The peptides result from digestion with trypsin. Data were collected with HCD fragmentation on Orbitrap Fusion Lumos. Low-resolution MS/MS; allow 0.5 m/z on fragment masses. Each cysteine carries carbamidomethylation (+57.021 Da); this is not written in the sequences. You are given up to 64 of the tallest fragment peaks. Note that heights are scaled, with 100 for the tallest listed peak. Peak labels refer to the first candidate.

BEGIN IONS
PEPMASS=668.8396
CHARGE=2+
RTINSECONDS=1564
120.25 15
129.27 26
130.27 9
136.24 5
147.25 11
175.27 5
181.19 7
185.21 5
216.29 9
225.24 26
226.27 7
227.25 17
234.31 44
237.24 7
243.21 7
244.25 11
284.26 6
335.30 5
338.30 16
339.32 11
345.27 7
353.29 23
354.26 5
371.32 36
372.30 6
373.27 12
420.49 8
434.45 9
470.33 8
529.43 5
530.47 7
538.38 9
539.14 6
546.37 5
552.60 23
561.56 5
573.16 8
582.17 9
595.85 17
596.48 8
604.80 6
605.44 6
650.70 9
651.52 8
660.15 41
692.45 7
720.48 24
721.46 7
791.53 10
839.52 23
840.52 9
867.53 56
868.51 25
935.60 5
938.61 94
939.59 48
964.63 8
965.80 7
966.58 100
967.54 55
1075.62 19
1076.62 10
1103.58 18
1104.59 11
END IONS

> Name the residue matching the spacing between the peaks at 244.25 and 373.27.
The separation is 129.02, consistent with glutamate (E) at residue mass 129.04.

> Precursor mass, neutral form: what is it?
1335.665 Da, found by subtracting 1.00728 from the m/z and multiplying the difference by 2.

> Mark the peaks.
147.25 = y1 +K, 234.31 = y2 +S, 371.32 = y3 +H, 867.53 = y7, 964.63 = y8 +P, 244.25 = b2 +SR, 373.27 = b3 +E, 720.48 = b6 +PSY, 966.58 = b8 +FV, 1103.58 = b9 +H, 552.60 = b9 2+, 595.85 = b10 2+ +S, 129.27 = y1-H2O, 353.29 = y3-H2O, 538.38 = y9-H2O 2+, 227.25 = b2-NH3, 216.29 = a2, 345.27 = a3, 529.43 = a5, 692.45 = a6, 839.52 = a7, 938.61 = a8, 434.45 = y7 2+ or b7 2+, 470.33 = y4 or b4, 1075.62 = y9-H2O or a9, 660.15 = precursor-H2O 2+, 120.25 = imm F, 136.24 = imm Y, 372.30 = y3 13C, 721.46 = b6 13C, 868.51 = y7 13C, 967.54 = b8 13C, 1104.59 = b9 13C

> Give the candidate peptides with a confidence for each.
SREPSYFVHSK - 99%

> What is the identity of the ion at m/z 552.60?
Peak at m/z 552.60, assigned b9 2+: the first 9 residues (SREPSYFVH), charge 2+.